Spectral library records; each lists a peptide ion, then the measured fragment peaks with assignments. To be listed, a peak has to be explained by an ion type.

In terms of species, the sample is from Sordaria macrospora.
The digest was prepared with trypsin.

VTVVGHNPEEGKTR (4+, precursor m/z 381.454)
<peaks>
110.069 26 immonium H,
173.128 100 a2,
175.119 4 y1,
183.112 7 b2-H2O,
195.088 29 internal GH,
201.124 31 b2,
231.144 4 y4^2+,
252.109 13 internal HN,
276.164 4 y2,
294.156 11 internal VGH,
309.131 8 internal GHN,
408.198 16 internal VGHN,
461.282 25 y4,
562.775 9 y10^2+,
590.327 22 y5,
816.421 84 y7,
913.422 8 y8-NH3,
930.459 40 y8,
1223.602 20 y11
</peaks>
Estimated probability: 99%

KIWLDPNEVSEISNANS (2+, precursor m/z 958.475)
<peaks>
186.087 35 internal NA,
202.082 60 y2-H2O,
203.065 30 y2-NH3,
212.103 10 internal PN,
217.082 14 internal SE,
220.093 39 y2,
242.186 14 b2,
243.133 10 internal EI,
273.119 45 y3-H2O,
274.099 16 y3-NH3,
291.130 14 y3,
300.170 23 internal IW,
341.146 30 internal PNE,
387.160 24 y4-H2O,
388.149 20 y4-NH3,
415.198 18 internal WLD,
428.265 16 b3,
440.212 30 internal LDPN,
456.174 15 internal DPNE,
474.196 12 y5-H2O,
475.176 28 y5-NH3,
492.204 19 y5,
513.355 15 a4,
541.351 34 b4,
588.261 10 y6-NH3,
656.382 100 b5,
996.517 41 b8,
1078.567 8 b9-NH3,
1095.588 64 b9,
1165.585 7 b10-NH3,
1294.645 14 b11-NH3,
1311.646 25 b11,
1407.726 8 b12-NH3,
1424.721 18 b12,
1494.755 13 b13-NH3
</peaks>
Estimated probability: 99%